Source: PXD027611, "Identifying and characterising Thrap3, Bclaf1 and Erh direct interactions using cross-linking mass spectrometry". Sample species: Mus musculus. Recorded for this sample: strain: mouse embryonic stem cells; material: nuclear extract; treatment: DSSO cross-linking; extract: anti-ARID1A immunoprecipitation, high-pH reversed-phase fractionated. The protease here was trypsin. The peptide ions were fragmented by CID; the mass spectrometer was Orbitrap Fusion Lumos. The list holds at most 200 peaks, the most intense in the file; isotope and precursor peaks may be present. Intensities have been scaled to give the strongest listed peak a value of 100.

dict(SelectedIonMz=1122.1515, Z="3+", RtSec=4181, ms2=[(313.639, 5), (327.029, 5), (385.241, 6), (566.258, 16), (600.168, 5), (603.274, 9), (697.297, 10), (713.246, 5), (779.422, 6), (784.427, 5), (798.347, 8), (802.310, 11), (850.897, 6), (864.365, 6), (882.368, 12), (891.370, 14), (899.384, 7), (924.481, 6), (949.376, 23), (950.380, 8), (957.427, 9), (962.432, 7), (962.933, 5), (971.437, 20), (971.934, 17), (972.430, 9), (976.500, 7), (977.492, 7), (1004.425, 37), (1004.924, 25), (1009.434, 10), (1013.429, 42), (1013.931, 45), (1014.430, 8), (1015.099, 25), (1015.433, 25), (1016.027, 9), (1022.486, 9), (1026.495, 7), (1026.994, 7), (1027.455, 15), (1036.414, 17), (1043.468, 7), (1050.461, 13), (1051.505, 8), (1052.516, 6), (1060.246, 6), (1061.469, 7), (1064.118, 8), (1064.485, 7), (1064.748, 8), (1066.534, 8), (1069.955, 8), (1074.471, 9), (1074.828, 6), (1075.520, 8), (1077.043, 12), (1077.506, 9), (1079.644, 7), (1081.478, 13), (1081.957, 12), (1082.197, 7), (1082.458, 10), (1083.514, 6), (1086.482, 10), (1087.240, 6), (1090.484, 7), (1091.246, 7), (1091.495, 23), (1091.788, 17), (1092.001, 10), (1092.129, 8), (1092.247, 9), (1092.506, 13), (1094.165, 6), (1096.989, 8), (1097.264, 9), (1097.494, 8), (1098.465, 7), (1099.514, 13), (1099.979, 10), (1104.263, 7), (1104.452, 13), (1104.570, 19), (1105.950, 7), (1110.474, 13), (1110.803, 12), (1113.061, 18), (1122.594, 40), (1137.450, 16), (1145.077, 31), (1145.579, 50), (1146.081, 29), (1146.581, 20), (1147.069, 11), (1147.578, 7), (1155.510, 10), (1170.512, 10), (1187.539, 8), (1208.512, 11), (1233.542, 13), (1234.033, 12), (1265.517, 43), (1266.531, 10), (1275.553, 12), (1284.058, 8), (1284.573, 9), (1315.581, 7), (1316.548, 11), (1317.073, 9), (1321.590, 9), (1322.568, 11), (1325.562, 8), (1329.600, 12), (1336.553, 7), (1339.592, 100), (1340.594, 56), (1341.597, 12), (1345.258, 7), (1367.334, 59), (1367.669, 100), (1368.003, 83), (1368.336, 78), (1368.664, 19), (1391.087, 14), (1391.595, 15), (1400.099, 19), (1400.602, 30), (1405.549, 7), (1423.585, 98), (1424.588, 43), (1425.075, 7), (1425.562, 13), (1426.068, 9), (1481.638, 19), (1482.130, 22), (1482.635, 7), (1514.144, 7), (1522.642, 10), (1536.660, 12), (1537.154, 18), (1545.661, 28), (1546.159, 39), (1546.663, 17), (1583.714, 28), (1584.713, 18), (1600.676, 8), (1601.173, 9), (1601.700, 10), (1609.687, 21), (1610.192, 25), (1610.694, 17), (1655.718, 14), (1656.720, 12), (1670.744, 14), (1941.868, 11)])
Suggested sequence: HDSYGNQFSTQGTPSSSPFPSQQTTMYQQQ
Conf.: very high, 99%
Modifications: none; Elemental formula: C143H206N40O53S; Theoretical neutral mass: 3363.4375 Da; Error: -1.4 ppm; Source protein: AT-rich interactive domain-containing protein 1A (Arid1a, A2BH40); Location: 1337-1366; Species: Mus musculus; Precursor neutral mass: 3363.433 Da
Annotation: 566.26 y4; 603.27 int PSSSPF; 697.30 y5; 798.35 y6; 802.31 b7; 882.37 y7-NH3; 891.37 b17²⁺; 899.38 y7; 949.38 b8; 950.38 b8+i; 1004.43 b19-H2O²⁺; 1004.92 b19-H2O²⁺+i; 1009.43 y8-H2O; 1013.43 b19²⁺; 1013.93 b19²⁺+i; 1014.43 b19²⁺+2i; 1027.46 y8; 1036.41 b9; 1137.45 b10; 1155.51 y9; 1233.54 b23²⁺; 1234.03 b23²⁺+i; 1265.52 b11; 1266.53 b11+i; 1275.55 b24-NH3²⁺; 1284.06 b24²⁺; 1321.59 y11-H2O; 1322.57 y11-NH3; 1325.56 b25-H2O²⁺; 1339.59 y11; 1340.59 y11+i; 1341.60 y11+2i; 1391.09 b26-H2O²⁺; 1391.60 b26-H2O²⁺+i; 1400.10 b26²⁺; 1400.60 b26²⁺+i; 1423.59 b13; 1424.59 b13+i; 1481.64 b27²⁺; 1482.13 b27²⁺+i; 1482.64 b27²⁺+2i; 1536.66 b28-H2O²⁺; 1537.15 b28-H2O²⁺+i; 1545.66 b28²⁺; 1546.16 b28²⁺+i; 1546.66 b28²⁺+2i; 1583.71 y13; 1584.71 y13+i; 1600.68 b29-H2O²⁺; 1601.17 b29-H2O²⁺+i; 1609.69 b29²⁺; 1610.19 b29²⁺+i; 1610.69 b29²⁺+2i; 1670.74 y14; 1941.87 y17